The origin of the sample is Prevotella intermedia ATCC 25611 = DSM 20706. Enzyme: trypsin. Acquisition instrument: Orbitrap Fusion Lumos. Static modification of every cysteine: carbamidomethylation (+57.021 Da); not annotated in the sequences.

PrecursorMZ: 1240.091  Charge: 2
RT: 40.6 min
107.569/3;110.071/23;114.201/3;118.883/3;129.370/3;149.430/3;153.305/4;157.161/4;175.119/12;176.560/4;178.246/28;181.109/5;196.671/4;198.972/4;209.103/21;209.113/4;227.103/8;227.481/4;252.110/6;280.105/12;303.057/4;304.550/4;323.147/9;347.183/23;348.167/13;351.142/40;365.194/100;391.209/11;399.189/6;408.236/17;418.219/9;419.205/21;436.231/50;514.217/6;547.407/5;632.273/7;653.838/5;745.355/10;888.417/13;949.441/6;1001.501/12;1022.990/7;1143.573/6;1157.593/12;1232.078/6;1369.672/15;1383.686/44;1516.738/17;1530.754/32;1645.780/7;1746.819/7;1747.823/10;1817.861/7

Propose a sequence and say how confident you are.
LNHAPEATDFPEGIIELNNNDR (confidence 99%)

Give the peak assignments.
imm H = 110.071, y1 = 175.119, int HA-CO = 181.109, int HA = 209.103, int PE = 227.103, int NH = 252.110, int NHA = 323.147, b3-H2O = 347.183, b3-NH3 = 348.167, b3 = 365.194, int PEAT = 399.189, a4 = 408.236, b4-H2O = 418.219, b4-NH3 = 419.205, b4 = 436.231, int PEATD = 514.217, y5 = 632.273, y6 = 745.355, b9 = 949.441, y10 = 1157.593, y12 = 1383.686, y13 = 1530.754, y14 = 1645.780, y15 = 1746.819, y15 13C = 1747.823, y16 = 1817.861

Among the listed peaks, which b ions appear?
b3, b4 and b9.

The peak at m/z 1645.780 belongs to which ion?
The signal at m/z 1645.780 corresponds to y14, namely the last 14 residues (DFPEGIIELNNNDR), charge 1+.